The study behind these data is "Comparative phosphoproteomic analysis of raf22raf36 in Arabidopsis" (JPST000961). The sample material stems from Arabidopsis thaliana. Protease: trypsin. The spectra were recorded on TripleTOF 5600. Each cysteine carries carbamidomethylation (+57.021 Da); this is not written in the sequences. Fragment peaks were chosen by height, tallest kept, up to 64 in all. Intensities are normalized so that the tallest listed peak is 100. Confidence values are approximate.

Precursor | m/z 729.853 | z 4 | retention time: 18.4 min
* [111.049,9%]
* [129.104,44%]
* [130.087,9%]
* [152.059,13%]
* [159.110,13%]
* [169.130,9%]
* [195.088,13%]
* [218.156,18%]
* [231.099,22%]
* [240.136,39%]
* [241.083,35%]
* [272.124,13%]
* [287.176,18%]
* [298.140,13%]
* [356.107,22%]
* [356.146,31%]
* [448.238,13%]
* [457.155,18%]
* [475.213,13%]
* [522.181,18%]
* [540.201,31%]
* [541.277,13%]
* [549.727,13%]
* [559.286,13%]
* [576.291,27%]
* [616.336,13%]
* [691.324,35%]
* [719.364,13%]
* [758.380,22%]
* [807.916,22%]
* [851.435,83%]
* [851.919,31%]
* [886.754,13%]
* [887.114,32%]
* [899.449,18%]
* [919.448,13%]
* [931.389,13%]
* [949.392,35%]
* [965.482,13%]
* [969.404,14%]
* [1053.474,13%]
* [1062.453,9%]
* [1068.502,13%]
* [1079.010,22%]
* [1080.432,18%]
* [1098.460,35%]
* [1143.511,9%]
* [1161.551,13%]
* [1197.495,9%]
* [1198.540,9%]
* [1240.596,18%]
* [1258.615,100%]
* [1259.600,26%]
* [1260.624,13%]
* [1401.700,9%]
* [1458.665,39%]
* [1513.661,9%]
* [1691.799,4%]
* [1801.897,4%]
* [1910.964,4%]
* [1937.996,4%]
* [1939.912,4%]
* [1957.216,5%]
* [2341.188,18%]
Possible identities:
1. EEDTTGKPEEVSVEKPVIEEDQTEAK (confidence 99%)
PTMs: none
Formula: C122H198N30O52
Monoisotopic mass: 2915.3771 Da
Matched intensity: 67%
Bonds covered: 15 of 25
Neutral mass: 2915.383 Da
Order not fixed by the main ion series: D3-T5, G6-K7, P8-E9, E10-V11, E14-K15, T23-E24, A25-K26
Fragment matches:
129.104: y1-H2O
130.087: y1-NH3
218.156: y2
231.099: a2
241.083: b2-H2O
287.176: TGK internal
356.107: b3-H2O
356.146: PEE internal
448.238: y4
457.155: b4-H2O
475.213: y8++
549.727: b10-H2O++
559.286: y5-NH3
576.291: y5
691.324: y6
719.364: y19+++
758.380: y13++
807.916: y14++
851.435: y15++
886.754: y24+++
919.448: b17-NH3++
931.389: y8-H2O
949.392: y8
965.482: y17++
969.404: b9-H2O
1062.453: y9
1098.460: b10-H2O
1143.511: y10-H2O
1161.551: y10
1197.495: b11-H2O
1198.540: b11-NH3
1240.596: y11-H2O
1258.615: y11
1259.600: y11 isotope
1260.624: y11 2nd isotope
1513.661: b14-NH3
2341.188: y21